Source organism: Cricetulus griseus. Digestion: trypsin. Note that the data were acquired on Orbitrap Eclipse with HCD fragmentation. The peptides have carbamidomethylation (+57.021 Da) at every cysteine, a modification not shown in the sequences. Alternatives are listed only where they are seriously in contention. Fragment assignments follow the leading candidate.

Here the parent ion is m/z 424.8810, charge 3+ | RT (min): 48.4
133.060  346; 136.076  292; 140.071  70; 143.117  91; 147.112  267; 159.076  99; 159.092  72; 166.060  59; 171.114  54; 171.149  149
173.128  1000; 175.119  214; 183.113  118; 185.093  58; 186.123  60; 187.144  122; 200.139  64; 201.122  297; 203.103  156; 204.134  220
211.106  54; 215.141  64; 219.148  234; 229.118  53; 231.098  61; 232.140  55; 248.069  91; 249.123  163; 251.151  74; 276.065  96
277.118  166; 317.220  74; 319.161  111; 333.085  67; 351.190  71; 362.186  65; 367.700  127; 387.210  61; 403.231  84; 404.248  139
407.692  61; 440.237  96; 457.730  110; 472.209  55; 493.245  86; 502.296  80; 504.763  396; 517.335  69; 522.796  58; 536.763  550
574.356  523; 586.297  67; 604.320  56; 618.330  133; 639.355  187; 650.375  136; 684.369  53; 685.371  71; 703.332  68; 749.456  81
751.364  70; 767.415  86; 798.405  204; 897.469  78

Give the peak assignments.
175.119 -> y1, 403.231 -> y3, 502.296 -> y4, 639.355 -> y5, 767.415 -> y6, 457.730 -> y7(2+), 493.245 -> y8(2+), 536.763 -> y9(2+), 586.297 -> y10(2+), 201.122 -> b2, 504.763 -> y9-CH4SO(2+), 183.113 -> b2-H2O, 173.128 -> a2

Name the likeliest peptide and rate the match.
* TVSAM[Oxidation]QHVLDR: 99%

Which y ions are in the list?
y1, y3, y4, y5, y6, y7, y8, y9 and y10.

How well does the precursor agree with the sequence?
The deviation from the calculated m/z of 424.8837 is -6.3 ppm.

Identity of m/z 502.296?
What appears at m/z 502.296 is y4, namely the last 4 residues (VLDR), charge 1+.

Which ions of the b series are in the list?
b2.